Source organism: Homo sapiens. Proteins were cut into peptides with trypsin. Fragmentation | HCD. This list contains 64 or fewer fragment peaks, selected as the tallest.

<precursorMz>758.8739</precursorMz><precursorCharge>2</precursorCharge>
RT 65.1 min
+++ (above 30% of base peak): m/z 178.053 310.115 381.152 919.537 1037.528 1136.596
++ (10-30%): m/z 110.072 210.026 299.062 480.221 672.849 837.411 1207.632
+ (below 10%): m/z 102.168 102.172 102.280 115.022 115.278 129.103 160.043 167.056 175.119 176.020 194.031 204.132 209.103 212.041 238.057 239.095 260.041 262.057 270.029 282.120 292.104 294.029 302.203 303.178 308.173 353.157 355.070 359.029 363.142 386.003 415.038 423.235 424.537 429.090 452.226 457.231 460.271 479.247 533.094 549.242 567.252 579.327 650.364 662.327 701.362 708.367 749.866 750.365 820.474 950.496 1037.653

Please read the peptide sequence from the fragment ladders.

The neutral mass of the precursor (m/z 758.8739, 2+) is 1515.733 Da.

From a start of water plus a proton (19.018), the y ions read from the C-terminal end:
y1 175.119: +156.101 = R
y2 303.178: +128.059 = Q
y4 579.327: +276.149 = tentatively L/I + Y, order unknown
y5 708.367: +129.040 = E
y6 837.411: +129.044 = E
y7 950.496: +113.085 = L/I
y8 1037.528: +87.032 = S
y9 1136.596: +99.068 = V
y10 1207.632: +71.036 = A
Intact peptide (MH+) less the final y ion: 309.11 = a gap, not read here

Take a proton (1.007) as the start and read the b series from the N-terminus:
b ion 310.115: +309.108 = a gap, not read here
b ion 381.152: +71.037 = A
b ion 480.221: +99.069 = V
b ion 567.252: +87.031 = S

These steps get as far as (309.108 Da)AVSLEE(276.149 Da)QR, leaving the gaps open. I and L are not distinguished.

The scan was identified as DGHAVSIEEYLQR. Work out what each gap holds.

309.108 = DGH (calculated 309.107)
276.149 = YL (calculated 276.147)
Peptide mass: 1515.732 Da (calculated).

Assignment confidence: 0.99
Annotation: y1 (175.119) | y2 (303.178) | y4 (579.327) | y5 (708.367) | y6 (837.411) | y7 (950.496) | y8 (1037.528) | y9 (1136.596) | y10 (1207.632) | y11²⁺ (672.849) | y12²⁺ (701.362) | b3 (310.115) | b4 (381.152) | b5 (480.221) | b6 (567.252) | b3-H2O (292.104) | b4-H2O (363.142) | b6-H2O (549.242) | b7-H2O (662.327) | a3 (282.120) | a4 (353.157) | a5 (452.226) | prec-H2O²⁺ (749.866) | prec-NH3²⁺ (750.365) | HA internal (209.103) | HAV internal (308.173) | imm H (110.072)